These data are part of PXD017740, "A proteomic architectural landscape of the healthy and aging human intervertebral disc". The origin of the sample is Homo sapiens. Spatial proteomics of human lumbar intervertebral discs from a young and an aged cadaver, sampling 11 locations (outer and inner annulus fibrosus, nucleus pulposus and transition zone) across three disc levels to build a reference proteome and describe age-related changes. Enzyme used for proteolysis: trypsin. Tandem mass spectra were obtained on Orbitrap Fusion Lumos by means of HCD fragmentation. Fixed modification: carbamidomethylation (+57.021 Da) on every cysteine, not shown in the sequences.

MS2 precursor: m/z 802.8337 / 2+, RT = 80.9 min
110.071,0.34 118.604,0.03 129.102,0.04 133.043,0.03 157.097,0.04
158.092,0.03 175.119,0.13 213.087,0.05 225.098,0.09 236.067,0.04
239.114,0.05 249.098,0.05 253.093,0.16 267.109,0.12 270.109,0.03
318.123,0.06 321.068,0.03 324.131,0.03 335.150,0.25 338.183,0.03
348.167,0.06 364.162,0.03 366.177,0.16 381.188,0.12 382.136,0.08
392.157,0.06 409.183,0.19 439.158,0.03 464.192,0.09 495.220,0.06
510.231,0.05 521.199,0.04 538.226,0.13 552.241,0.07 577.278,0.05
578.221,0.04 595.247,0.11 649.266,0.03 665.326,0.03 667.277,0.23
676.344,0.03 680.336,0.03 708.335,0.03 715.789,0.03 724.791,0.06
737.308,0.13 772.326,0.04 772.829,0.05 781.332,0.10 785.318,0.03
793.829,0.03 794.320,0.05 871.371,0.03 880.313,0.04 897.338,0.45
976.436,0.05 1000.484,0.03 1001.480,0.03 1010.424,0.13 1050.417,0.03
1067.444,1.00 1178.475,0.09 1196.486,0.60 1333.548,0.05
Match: [Carbamyl]-LDHEGICCIECR
Match probability: 90%
Modifications: carbamylation on the N-terminus
Chemical formula: C62H101N21O23S3
Monoisotopic mass: 1603.6541 Da
Precursor error: -0.8 ppm
Intensity explained: 82%
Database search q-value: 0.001
Taxon: Homo sapiens
Observed mass: 1603.653 Da
Interpreted peaks:
y8: 1067.444
y9: 1196.486
y6: 897.338
imm. H: 110.071
y2: 335.150
y10++: 667.277
b3: 409.183
int(DH): 253.093
y7: 1010.424
y5: 737.308
b4: 538.226
y1: 175.119
int(HE): 267.109
a3: 381.188
b5: 595.247
y3: 464.192
y9-H2O: 1178.475
int(DH-CO): 225.098
int(DHE): 382.136
y2-NH3: 318.123
y11++: 724.791
a4: 510.231
prec-NH3++: 794.320
y4: 577.278
int(HE-CO): 239.114
int(HE-H2O): 249.098
y10: 1333.548
y6-NH3: 880.313
a1: 129.102
b1: 157.097
b6: 708.335
int(DHEG): 439.158
a6: 680.336
imm. C(cam): 133.043
int(HEG): 324.131
y1-NH3: 158.092
y8-NH3: 1050.417
int(CC): 321.068
prec-H2O++: 793.829